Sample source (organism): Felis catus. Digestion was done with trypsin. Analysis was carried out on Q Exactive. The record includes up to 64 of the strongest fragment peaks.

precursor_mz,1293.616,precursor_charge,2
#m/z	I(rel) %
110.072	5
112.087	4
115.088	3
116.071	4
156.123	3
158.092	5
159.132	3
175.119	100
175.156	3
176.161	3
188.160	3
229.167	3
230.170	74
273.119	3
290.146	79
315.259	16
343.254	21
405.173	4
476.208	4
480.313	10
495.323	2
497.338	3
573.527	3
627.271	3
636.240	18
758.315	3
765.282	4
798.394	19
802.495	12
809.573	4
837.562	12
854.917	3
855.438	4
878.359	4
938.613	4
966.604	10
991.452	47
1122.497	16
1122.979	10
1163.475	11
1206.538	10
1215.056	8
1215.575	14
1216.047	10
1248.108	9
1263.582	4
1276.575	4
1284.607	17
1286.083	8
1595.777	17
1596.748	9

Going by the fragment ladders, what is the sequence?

Precursor m/z = 1293.616, charge = 2+, neutral mass = 2585.217 Da.

The y ladder begins at 19.018 (water plus a proton) and is read from the C-terminus:
y1 175.119: +156.101 = R
y2 290.146: +115.027 = D
y3 405.173: +115.027 = D
y4 476.208: +71.035 = A
y5 636.240: +160.032 = C(+57.02)
y6 765.282: +129.042 = E
y7 878.359: +113.077 = L/I
y8 991.452: +113.093 = L/I
Remainder from the last y ion to MH+: 1594.77 = residues not identified by this step

b series, reading in from the N-terminus, initial value a proton (1.007):
b1 343.254: +342.247 = L/I with the terminal +229.16
b2 480.313: +137.059 = H
b3 837.562: +357.249 = K(+229.16)
b4 966.604: +129.042 = E
b? 1595.777: +629.173 = residues not identified by this step

That gives (tmt)-LHK(tmt)E{629.173}LLEC(cam)ADDR; these steps do not settle the rest. Any L could be I.

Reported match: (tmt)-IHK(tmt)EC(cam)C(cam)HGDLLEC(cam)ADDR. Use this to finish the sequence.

- C(cam)C(cam)HGD: calculated 629.169, observed 629.173
The peptide's calculated mass is 2585.219 Da.

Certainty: confident
What each peak is: y1 (175.119) | y2 (290.146) | tag ion (230.170) | y8 (991.452) | b1 (343.254) | b9++ (798.394) | y5 (636.240) | b9 (1595.777) | precursor-H2O++ (1284.607) | y16++ (1122.497) | a1 (315.259) | b3 (837.562) | b4 (966.604) | b2 (480.313) | imm H (110.072) | y1-NH3 (158.092) | y6 (765.282) | y3 (405.173) | y7 (878.359) | y4 (476.208) | a3 (809.573) | a4 (938.613) | imm R-NH3 (112.087) | y2-NH3 (273.119) | int(HK(tmt)) (495.323)